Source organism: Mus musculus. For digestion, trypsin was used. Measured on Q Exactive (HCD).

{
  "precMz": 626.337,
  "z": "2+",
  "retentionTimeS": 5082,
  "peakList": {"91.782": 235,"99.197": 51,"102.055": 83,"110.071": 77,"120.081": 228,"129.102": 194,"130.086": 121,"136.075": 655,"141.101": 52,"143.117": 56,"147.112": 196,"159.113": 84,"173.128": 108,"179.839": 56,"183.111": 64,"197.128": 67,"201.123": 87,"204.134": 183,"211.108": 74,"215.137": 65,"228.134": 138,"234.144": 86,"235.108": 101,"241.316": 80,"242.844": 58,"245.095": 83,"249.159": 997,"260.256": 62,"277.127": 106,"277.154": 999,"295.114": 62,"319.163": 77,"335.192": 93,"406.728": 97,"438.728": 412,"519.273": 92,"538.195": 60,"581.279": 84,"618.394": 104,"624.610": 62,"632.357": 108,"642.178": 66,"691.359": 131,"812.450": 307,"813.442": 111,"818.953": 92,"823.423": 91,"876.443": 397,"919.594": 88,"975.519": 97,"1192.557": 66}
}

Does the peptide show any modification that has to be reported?
Yes. The peptide carries the following: oxidation on M5.

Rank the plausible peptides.
* YIVPM[+15.9949]ITVDGK 99%

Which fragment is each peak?
- b2, 277.154
- a2, 249.159
- immonium Y, 136.075
- y8^2+, 438.728
- y8, 876.443
- y8-64, 812.450
- y1, 147.112
- y1-18, 129.102
- y2, 204.134
- y1-17, 130.086
- y6, 632.357
- int(TV-28), 173.128
- y8-64^2+, 406.728
- y9, 975.519
- y5, 519.273
- int(TV), 201.123
- int(PM[+15.9949]), 245.095
- y3, 319.163
- int(VP), 197.128
- int(IT), 215.137
- int(TV-18), 183.111

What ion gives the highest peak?
The peak at m/z 277.154 is assigned to b2, which represents the first 2 residues (YI), charge 1+.

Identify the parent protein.
Aldo-keto reductase family 1 member A1 (Akr1a1, Q9JII6), residues 298 to 308.